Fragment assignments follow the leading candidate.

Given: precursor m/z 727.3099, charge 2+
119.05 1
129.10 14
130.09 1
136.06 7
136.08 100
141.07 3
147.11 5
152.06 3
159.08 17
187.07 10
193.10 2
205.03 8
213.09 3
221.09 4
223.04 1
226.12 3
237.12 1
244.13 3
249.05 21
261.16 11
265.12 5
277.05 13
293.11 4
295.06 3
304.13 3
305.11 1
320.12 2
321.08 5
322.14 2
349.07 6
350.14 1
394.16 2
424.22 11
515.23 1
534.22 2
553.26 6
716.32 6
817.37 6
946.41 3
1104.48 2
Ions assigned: y1 = 147.11, y2 = 261.16, y3 = 424.22, y4 = 553.26, y5 = 716.32, y6 = 817.37, y7 = 946.41, y9 = 1104.48, b2 = 187.07, b3 = 350.14, y1-H2O = 129.10, y1-NH3 = 130.09, y2-NH3 = 244.13, y8-H2O 2+ = 515.23, a2 = 159.08, a3 = 322.14, internal YG-CO = 193.10, internal YG = 221.09, internal TY-CO = 237.12, internal TY = 265.12, internal YE = 293.11, internal ETY = 394.16, imm. Y = 136.08
Top hit: DAYGTETYEYNK
How sure: high, 99%
Not ruled out: none
PTMs: none
Elemental formula: C64H88N14O25
Calculated mass: 1452.6045 Da
Share of listed intensity explained: 72%
Observed mass: 1452.605 Da
Order not shown by the fragments: D1-A2, G4-T5

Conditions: Experimental condition: organism: Bacillus sp. The protease used was trypsin.